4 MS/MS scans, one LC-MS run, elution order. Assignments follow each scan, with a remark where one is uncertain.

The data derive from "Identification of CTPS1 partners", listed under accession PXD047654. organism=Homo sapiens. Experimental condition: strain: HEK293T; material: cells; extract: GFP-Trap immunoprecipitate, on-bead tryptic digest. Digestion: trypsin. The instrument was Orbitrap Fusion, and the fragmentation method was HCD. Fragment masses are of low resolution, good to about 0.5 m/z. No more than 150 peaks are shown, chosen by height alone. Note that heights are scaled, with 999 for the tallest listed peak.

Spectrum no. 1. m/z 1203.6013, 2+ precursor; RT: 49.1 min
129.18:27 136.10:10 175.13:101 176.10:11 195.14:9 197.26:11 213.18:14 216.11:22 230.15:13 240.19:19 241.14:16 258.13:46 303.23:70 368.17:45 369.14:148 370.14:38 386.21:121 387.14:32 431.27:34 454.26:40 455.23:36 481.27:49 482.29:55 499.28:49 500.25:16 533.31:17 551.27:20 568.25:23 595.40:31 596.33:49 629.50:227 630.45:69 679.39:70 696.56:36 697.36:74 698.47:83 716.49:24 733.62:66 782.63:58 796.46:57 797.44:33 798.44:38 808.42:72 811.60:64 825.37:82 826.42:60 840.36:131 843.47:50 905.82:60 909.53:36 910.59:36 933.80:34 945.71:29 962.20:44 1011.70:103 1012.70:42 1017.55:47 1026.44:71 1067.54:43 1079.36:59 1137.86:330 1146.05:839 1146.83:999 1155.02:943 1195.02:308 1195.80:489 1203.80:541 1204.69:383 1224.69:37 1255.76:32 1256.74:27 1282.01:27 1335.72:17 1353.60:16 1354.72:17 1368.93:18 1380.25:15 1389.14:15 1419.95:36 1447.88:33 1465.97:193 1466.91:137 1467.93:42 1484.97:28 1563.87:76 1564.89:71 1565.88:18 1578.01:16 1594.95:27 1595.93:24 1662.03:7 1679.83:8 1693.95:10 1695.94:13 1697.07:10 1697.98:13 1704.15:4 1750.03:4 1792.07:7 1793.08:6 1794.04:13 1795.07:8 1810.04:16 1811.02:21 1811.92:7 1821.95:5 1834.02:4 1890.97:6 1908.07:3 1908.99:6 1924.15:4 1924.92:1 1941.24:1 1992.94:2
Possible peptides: {"QEQINTEPLEDTVLS[Phospho]PTKKR": 0.99}
Elemental formula: C99H169N28O39P | Monoisotopic mass: 2405.1839 Da | Matched intensity: 43% | Organism: Homo sapiens | Precursor neutral mass: 2405.188 Da
Assigned peaks:
- 175.13: y1
- 258.13: b2
- 303.23: y2
- 368.17: b3-H2O
- 369.14: b3-NH3
- 370.14: b3-NH3 iso1
- 386.21: b3
- 387.14: b3 iso1
- 431.27: y3
- 481.27: b4-H2O
- 482.29: b4-NH3
- 499.28: b4
- 500.25: b4 iso1
- 595.40: b5-H2O
- 596.33: b5-NH3
- 629.50: y5
- 630.45: y5 iso1
- 697.36: b6-NH3
- 698.47: y6-H3PO4
- 733.62: y13-H3PO4^2
- 782.63: y13^2
- 796.46: y6
- 797.44: y6 iso1
- 811.60: y7-H3PO4
- 825.37: b7-H2O
- 843.47: b7
- 909.53: y7
- 910.59: y8-H3PO4
- 962.20: y17-H3PO4^2
- 1011.70: y9-H3PO4
- 1012.70: y9-H3PO4 iso1
- 1067.54: b19-H3PO4^2
- 1155.02: p-H3PO4^2
- 1195.02: p-H2O^2
- 1224.69: y10
- 1255.76: y11-H3PO4
- 1256.74: y11-H3PO4 iso1
- 1465.97: y13-H3PO4
- 1563.87: y13
- 1564.89: y13 iso1
- 1594.95: y14-H3PO4
- 1595.93: y14-H3PO4 iso1
- 1679.83: b15-H3PO4
- 1695.94: y15-H3PO4
- 1697.07: y15-H3PO4 iso1
- 1810.04: y16-H3PO4
- 1811.02: y16-H3PO4 iso1

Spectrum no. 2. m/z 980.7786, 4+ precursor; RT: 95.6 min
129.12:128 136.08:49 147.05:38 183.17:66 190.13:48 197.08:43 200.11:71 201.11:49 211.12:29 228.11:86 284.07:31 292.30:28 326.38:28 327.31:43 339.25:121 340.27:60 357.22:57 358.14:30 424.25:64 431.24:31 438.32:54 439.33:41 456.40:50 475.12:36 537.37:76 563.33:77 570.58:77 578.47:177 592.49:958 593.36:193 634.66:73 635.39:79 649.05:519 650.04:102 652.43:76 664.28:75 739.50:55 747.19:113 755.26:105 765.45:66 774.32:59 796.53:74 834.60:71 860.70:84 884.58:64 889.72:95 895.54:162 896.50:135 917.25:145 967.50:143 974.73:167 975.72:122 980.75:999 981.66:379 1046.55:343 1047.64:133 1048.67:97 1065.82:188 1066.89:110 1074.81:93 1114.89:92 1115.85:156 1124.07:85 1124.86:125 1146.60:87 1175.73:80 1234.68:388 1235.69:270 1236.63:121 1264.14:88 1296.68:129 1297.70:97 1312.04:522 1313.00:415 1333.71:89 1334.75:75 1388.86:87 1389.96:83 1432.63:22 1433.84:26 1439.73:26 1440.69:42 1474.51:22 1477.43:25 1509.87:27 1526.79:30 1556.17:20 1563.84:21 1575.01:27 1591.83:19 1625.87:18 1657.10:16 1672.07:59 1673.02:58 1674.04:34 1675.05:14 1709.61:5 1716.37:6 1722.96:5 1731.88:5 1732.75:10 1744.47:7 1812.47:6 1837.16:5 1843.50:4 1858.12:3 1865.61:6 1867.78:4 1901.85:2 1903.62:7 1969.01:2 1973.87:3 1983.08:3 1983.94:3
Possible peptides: {"RYQDTPGVEHIPVVQIDLSVPLKVPGLPMSDQYVK at M+2": 0.98}
Elemental formula: C178H285N45O52S | Monoisotopic mass: 3917.0761 Da | Matched intensity: 51% | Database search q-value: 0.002 | Organism: Homo sapiens | Precursor neutral mass: 3919.085 Da (M+2 peak)
Assigned peaks:
- 129.12: a1 or y1-H2O
- 136.08: imm(Y)
- 147.05: y1
- 228.11: y2-H2O
- 292.30: a2
- 431.24: b3-NH3
- 537.37: y4
- 563.33: b4
- 592.49: b10^2
- 635.39: y5-NH3
- 649.05: b11^2
- 652.43: y5
- 664.28: b5
- 739.50: y6
- 747.19: b13^2
- 796.53: b14^2
- 860.70: b15^2
- 895.54: b24^3
- 917.25: b16^2
- 967.50: y8
- 974.73: b17^2
- 1046.55: b9
- 1047.64: b9 iso1
- 1065.82: b19-H2O^2
- 1074.81: b19^2
- 1124.07: b20^2
- 1234.68: y11
- 1235.69: y11 iso1
- 1296.68: b11
- 1297.70: b11 iso1
- 1312.04: y24^2
- 1333.71: y12
- 1334.75: y12 iso1
- 1563.84: a14
- 1575.01: y14
- 1591.83: b14
- 1672.07: y15
- 1673.02: y15 iso1
- 1858.12: y17

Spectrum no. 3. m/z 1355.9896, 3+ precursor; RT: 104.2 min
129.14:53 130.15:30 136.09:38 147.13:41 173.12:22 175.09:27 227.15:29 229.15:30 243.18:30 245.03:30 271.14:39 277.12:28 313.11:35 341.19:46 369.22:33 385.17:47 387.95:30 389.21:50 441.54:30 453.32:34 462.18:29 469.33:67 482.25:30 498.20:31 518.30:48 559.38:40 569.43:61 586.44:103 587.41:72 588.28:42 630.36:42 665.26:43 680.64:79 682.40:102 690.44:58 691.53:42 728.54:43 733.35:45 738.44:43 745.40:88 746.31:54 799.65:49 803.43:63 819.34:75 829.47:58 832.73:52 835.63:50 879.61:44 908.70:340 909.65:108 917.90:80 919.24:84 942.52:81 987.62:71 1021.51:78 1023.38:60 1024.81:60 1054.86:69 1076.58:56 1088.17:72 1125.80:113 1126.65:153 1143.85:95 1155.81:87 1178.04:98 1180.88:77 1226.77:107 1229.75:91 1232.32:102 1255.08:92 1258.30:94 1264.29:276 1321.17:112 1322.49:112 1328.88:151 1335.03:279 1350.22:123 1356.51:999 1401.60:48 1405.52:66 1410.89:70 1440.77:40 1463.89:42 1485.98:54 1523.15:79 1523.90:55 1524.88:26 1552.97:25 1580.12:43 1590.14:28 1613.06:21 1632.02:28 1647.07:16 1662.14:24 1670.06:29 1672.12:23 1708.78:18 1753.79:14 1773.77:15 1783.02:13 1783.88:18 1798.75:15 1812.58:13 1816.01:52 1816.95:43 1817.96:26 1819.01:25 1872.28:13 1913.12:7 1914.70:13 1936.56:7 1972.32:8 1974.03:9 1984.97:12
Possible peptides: {"M[Oxidation]EPENKYLPELMAEKDSLDPSFTHAMQLLTAEIEK at M+1": 0.65, "M[Oxidation]EPENKYLPELMAEKDSLDPSFTHAMQ[Deamidated]LLTAEIEK": 0.10}
Precursor neutral mass: 4064.947 Da (M+1 peak)
Assigned peaks (top candidate):
- 129.14: y1-H2O
- 136.09: imm(Y)
- 147.13: y1
- 277.12: b2
- 389.21: y3
- 518.30: y4
- 682.40: y18^3
- 690.44: y6
- 745.40: b6
- 803.43: y7
- 908.70: y16^2
- 1021.51: b8
- 1125.80: b19^2
- 1229.75: y11-NH3 or b10-H2O
- 1523.15: y27^2
- 1816.01: y16
- 1816.95: y16 iso1

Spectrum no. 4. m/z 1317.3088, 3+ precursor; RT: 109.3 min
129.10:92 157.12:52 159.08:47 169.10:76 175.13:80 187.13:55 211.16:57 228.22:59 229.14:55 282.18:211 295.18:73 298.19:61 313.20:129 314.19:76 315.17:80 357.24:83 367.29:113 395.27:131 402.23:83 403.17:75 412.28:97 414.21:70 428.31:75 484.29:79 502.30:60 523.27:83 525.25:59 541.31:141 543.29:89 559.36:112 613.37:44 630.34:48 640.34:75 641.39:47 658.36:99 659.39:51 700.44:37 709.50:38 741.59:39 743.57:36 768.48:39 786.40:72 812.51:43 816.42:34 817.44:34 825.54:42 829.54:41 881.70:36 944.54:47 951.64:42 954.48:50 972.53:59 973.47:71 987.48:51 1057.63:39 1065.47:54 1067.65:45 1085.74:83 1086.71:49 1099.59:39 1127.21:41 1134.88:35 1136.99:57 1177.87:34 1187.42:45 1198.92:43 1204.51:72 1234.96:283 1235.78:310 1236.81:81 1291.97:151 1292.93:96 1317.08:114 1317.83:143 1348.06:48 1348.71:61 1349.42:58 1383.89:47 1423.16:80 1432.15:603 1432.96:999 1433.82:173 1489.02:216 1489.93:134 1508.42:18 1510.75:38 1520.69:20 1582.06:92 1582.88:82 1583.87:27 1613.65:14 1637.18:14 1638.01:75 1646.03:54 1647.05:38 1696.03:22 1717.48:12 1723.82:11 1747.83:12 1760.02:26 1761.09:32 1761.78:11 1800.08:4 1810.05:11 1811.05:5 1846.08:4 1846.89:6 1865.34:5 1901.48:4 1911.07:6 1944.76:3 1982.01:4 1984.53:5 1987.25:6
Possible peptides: {"GVSSVEVQWIPALLPSYCQFDKPLEEPAPTYCPER[Deamidated]": 0.30, "GVSSVEVQWIPALLPSYCQFDKPLEEPAPTYCPER at M+1": 0.25, "GVSSVEVQWIPALLPSYCQ[Deamidated]FDKPLEEPAPTYCPER": 0.20}
Precursor neutral mass: 3948.905 Da
Assigned peaks (top candidate):
- 129.10: a2
- 157.12: b2
- 313.20: b4-H2O
- 402.23: y3
- 412.28: b5-H2O
- 541.31: b6-H2O
- 543.29: b10^2
- 559.36: b6
- 640.34: b7-H2O
- 658.36: b7
- 659.39: b7 iso1
- 768.48: b8-H2O
- 786.40: b8
- 954.48: b9-H2O
- 972.53: b9
- 1067.65: b10-H2O
- 1085.74: b10
- 1086.71: b10 iso1
- 1235.78: b12-H2O or y21^2
- 1348.71: b13-H2O
- 1349.42: y23^2
- 1432.96: y25^2
- 1646.03: b16-H2O
- 1761.09: y30^2